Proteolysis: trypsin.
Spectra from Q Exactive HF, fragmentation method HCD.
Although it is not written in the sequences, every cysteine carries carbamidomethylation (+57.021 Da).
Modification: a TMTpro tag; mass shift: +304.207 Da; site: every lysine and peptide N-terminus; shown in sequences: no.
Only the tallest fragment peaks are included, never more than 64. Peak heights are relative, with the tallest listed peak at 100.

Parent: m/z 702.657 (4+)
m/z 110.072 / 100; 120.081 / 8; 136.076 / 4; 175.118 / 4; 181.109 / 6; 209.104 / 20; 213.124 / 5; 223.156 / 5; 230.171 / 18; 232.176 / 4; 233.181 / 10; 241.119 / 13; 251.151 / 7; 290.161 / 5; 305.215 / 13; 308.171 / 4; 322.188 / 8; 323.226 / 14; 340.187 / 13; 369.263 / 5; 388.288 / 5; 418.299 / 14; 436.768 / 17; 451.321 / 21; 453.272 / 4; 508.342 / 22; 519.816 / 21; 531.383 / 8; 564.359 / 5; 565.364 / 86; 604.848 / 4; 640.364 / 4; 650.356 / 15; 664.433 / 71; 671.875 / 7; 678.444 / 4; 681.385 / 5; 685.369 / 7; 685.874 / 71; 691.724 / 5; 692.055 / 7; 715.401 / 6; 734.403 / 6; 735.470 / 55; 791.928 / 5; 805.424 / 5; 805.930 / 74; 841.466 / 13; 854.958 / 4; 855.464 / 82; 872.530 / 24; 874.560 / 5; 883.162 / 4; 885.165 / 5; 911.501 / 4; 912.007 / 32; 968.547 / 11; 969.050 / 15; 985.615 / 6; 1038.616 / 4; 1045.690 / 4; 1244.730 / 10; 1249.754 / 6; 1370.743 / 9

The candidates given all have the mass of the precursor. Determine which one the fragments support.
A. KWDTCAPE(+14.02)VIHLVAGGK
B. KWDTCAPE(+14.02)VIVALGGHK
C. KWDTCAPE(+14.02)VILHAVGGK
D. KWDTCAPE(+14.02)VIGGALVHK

KWDTCAPE(+14.02)VILHAVGGK, option C. b and y ions that find a matching peak: 16 for A, 12 for B, 21 for C and 12 for D.

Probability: 0.90
Fragment annotation: 110.07 is immonium H, 181.11 is int. HA-CO, 209.10 is int. HA, 213.12 is int. PE(+14.02)-CO, 223.16 is int. LH-CO, 241.12 is int. PE(+14.02), 251.15 is int. LH, 305.22 is whole tag, 308.17 is int. HAV, 322.19 is int. LHA, 340.19 is int. PE(+14.02)V, 369.26 is b1++, 436.77 is y6++, 451.32 is y1, 453.27 is int. PE(+14.02)VI, 508.34 is y2, 519.82 is b3++, 565.36 is y3, 650.36 is b5++, 664.43 is y4, 685.87 is b6++, 691.72 is b12+++, 692.06 is b12+++ M+1, 715.40 is b13+++, 734.40 is b7++, 735.47 is y5, 805.93 is b8++, 855.46 is b9++, 872.53 is y6, 912.01 is b10++, 968.55 is b11++, 969.05 is b11++ M+1, 985.62 is y7, 1038.62 is b3, 1370.74 is b6